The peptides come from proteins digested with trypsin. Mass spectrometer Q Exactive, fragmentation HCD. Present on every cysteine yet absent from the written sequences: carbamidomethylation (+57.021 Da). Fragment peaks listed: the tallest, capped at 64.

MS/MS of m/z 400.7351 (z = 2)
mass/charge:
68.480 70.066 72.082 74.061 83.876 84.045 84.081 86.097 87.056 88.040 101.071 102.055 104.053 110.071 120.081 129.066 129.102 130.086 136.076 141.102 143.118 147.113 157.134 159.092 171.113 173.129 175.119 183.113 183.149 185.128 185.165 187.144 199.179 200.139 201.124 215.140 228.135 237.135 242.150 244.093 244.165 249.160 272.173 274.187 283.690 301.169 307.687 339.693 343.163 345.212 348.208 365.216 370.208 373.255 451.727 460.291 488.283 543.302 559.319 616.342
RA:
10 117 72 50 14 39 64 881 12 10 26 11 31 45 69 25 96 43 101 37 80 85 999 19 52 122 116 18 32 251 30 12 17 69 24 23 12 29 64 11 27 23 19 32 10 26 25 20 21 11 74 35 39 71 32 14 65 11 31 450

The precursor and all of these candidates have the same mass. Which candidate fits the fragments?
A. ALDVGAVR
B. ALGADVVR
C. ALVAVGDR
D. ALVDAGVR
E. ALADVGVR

ALGADVVR, option B.

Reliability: confident
Fragment ions: 175.119 [y1], 274.187 [y2], 373.255 [y3], 488.283 [y4], 559.319 [y5], 616.342 [y6], 365.216 [y7^2], 185.128 [b2], 242.150 [b3], 157.134 [a2], 101.071 [internal GA-28], 129.066 [internal GA], 143.118 [internal LG-28], 171.113 [internal LG], 244.093 [internal GAD], 343.163 [internal GADV], 72.082 [imm(V)], 86.097 [imm(L/I)], 88.040 [imm(D)]